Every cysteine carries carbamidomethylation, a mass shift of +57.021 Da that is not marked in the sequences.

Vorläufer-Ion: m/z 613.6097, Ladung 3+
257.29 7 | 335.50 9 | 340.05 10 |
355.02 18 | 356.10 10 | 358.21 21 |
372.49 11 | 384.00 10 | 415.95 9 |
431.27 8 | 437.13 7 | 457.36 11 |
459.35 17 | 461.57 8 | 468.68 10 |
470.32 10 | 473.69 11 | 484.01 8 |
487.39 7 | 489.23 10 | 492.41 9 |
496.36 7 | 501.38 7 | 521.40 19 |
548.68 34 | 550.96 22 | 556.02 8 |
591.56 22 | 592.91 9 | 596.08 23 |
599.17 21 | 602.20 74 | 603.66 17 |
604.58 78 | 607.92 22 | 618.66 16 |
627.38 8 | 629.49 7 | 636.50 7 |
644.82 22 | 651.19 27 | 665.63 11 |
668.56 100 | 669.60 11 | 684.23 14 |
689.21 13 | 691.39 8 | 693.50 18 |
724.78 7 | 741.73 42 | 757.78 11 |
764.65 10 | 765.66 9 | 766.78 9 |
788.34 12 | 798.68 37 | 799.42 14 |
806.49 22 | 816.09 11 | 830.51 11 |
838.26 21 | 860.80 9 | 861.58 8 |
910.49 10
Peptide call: QNNFTVASM(ox)HGDM(ox)VQK, firm
PTMs: oxidation on M9 and oxidation on M13
Precursor error: -0.8 ppm
Fragment assignments:
257.29: y2-H2O
487.39: b4-NH3
496.36: b9-H2O^2+
521.40: y4
602.20: b11^2+
607.92: p-H2O^3+
636.50: y5
668.56: y12^2+
693.50: y6
741.73: y13^2+
798.68: y14^2+
830.51: y7

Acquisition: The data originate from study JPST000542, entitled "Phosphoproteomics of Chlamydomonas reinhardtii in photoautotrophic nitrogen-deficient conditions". The sample: organism: Chlamydomonas reinhardtii; material: cells; genotype: wild type; medium: photoautotrophic, nitrogen-deficient, air with 5% CO2. Enzyme: trypsin. MS instrument: LTQ Orbitrap. Fragment tolerance: 0.5 m/z.